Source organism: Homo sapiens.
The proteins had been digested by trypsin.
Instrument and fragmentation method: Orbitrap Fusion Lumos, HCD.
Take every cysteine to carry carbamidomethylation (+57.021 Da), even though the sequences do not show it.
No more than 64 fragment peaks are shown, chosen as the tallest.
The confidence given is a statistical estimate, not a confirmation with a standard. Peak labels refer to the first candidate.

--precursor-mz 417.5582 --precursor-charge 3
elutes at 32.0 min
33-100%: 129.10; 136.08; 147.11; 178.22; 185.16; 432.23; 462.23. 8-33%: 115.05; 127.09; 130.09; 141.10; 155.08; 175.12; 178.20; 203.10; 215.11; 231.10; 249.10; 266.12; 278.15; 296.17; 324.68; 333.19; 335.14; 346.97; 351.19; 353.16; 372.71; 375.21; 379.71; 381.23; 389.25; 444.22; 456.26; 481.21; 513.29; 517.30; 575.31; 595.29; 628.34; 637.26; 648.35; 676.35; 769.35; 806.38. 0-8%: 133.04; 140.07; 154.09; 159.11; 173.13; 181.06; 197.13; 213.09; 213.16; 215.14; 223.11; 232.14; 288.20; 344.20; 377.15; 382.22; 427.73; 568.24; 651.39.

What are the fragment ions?
imm Y 136.08, y1 175.12, y2-NH3 215.11, y4-NH3^2 223.11, y2 232.14, y3 333.19, b2-NH3 382.22, y4-H2O 444.22, y4 462.23, b3 513.29, y5 575.31, a4 648.35, b4 676.35

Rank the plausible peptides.
  RK(+114.04)NYLETGR (confidence 0.99)

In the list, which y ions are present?
y1, y2, y3, y4 and y5.